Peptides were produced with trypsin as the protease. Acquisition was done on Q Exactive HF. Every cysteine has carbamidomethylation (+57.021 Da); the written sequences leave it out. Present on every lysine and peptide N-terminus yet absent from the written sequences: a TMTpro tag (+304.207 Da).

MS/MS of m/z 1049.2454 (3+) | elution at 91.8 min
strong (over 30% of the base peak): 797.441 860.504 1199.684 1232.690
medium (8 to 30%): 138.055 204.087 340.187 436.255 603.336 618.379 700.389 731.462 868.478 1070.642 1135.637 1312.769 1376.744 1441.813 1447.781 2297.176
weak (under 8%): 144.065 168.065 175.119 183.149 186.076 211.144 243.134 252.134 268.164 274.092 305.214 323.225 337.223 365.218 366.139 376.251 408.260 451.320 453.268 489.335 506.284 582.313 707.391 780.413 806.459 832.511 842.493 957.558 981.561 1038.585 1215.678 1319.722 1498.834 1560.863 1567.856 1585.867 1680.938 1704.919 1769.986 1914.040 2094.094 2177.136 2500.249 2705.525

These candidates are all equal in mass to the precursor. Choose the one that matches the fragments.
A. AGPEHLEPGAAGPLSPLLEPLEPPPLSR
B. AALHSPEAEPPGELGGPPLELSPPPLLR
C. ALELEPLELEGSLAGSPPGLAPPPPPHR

C. The counts of b and y ions that match are 2 for A, 2 for B and 29 for C.

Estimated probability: 99%
Annotated peaks:
ion	m/z
y1	175.12
internal PL-CO	183.15
internal PL	211.14
internal LE	243.13
internal PPG	252.13
internal PGL	268.16
whole tag	305.21
internal LEP	340.19
internal PPGL	365.22
b1	376.25
internal PPGLA	436.26
internal LEPL	453.27
b2	489.34
y4	506.28
internal PLELE	582.31
y5	603.34
b3	618.38
y6	700.39
b4	731.46
y7-NH3	780.41
y7	797.44
a5	832.51
b5-H2O	842.49
b5	860.50
y8	868.48
b6	957.56
y9	981.56
y10	1038.59
b7	1070.64
y11	1135.64
b8	1199.68
y12	1232.69
b9	1312.77
y13	1319.72
y14	1376.74
b10	1441.81
y15	1447.78
b11	1498.83
y16	1560.86
b12-H2O	1567.86
b12	1585.87
b13-H2O	1680.94
y18	1704.92
b14	1769.99
b16	1914.04